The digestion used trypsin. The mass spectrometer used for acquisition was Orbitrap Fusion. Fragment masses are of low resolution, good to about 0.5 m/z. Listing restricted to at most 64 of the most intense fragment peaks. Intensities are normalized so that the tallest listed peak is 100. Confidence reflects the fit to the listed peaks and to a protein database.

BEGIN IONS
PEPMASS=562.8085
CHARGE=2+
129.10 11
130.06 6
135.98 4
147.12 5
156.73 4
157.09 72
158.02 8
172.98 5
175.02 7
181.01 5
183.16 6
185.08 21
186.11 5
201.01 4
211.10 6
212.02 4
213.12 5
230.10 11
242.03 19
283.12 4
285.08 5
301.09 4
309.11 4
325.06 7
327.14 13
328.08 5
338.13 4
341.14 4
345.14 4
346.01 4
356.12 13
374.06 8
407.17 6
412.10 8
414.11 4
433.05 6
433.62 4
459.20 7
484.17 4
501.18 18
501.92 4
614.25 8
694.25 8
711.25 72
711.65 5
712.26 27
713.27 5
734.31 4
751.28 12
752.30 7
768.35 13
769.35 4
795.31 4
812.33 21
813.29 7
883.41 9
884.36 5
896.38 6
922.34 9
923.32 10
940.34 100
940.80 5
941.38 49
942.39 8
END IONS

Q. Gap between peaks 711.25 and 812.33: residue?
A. Peak-to-peak difference 101.08; matches threonine (T), residue mass 101.05.

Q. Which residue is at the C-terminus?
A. Arginine (R)

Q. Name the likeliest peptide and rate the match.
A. AIGATPIYYR
Confidence: 99%

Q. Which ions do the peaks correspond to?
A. y8 at 940.34 | a2 at 157.09 | y5 at 711.25 | b2 at 185.08 | y6 at 812.33 | b3 at 242.03 | y3 at 501.18 | y5²⁺ at 356.12 | y8-NH3 at 923.32 | y7 at 883.41 | y8-H2O or a9 at 922.34 | y5-NH3 at 694.25 | y4 at 614.25 | y1 at 175.02 | y6 isotope at 813.29 | a4 at 285.08 | y7 isotope at 884.36 | imm(Y) at 135.98 | y3-NH3 at 484.17 | y6-NH3 at 795.31 | b5 at 414.11 | y2 at 338.13

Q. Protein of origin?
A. Succinate dehydrogenase subunit C (Tery_0453, Q119B2), residues 189 to 198.

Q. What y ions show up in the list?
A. y1, y2, y3, y4, y5, y6, y7 and y8.